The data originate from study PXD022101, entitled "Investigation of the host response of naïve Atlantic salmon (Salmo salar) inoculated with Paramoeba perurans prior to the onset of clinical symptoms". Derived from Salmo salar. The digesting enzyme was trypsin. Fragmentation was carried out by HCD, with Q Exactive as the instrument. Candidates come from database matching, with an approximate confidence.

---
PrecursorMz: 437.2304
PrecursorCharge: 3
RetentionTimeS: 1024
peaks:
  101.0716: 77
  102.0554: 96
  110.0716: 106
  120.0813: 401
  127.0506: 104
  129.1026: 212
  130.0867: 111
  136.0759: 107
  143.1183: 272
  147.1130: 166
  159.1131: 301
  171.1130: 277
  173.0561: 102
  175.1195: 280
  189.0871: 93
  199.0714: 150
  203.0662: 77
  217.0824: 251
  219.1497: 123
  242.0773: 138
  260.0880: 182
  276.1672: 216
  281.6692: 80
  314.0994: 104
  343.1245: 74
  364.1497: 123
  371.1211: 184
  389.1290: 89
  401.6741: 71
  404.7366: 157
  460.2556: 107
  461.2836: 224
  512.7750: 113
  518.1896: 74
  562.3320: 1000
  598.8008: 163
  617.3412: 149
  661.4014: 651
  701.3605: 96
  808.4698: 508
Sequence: IGDSEFVTK(+57.02)TR [90%]
Modifications: carbamidomethylation on K9
Chemical formula: C56H92N16O20
Precursor mass error: +1.5 ppm
Protein: Apolipoprotein C-I (apoc1, A0A1S3N6L4)
Residues: 56-66
Organism: Salmo salar
Measured neutral mass: 1308.669 Da
Peak identities: imm E at 102.0554; imm F at 120.0813; a2 at 143.1183; b2 at 171.1130; internal-GD at 173.0561; y1 at 175.1195; internal-SE-CO at 189.0871; internal-SE-H2O at 199.0714; internal-DS at 203.0662; internal-SE at 217.0824; internal-GDS-H2O at 242.0773; internal-GDS at 260.0880; y2 at 276.1672; y4^2 at 281.6692; internal-SEF at 364.1497; internal-GDSE at 389.1290; y6^2 at 404.7366; y7-H2O^2 at 460.2556; y3 at 461.2836; y8^2 at 512.7750; y4 at 562.3320; y10^2 at 598.8008; y5 at 661.4014; y6 at 808.4698